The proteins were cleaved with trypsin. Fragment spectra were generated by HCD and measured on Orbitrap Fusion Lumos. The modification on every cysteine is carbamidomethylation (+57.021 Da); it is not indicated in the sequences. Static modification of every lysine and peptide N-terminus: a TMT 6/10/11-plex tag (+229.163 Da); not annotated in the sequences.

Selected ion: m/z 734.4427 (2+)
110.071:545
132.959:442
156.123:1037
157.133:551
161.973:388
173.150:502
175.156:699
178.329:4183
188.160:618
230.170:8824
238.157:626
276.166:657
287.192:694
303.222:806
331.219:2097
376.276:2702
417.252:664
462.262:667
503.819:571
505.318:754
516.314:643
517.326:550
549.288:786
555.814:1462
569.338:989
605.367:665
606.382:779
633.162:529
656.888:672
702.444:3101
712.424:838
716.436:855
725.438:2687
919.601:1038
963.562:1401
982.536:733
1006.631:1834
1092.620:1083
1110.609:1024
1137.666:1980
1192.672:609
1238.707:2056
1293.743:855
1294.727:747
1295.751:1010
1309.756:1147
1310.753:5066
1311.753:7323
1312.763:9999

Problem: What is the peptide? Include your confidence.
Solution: TMSGKEK
Posterior probability: 98%

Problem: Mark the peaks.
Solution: 230.17 = whole tag; 303.22 = a(1); 331.22 = b(1); 376.28 = y(1); 462.26 = b(2); 503.82 = y(5)++; 505.32 = y(2); 549.29 = b(3); 569.34 = y(6)++; 725.44 = p-H2O++; 919.60 = y(4); 963.56 = b(5); 1006.63 = y(5); 1092.62 = b(6); 1137.67 = y(6)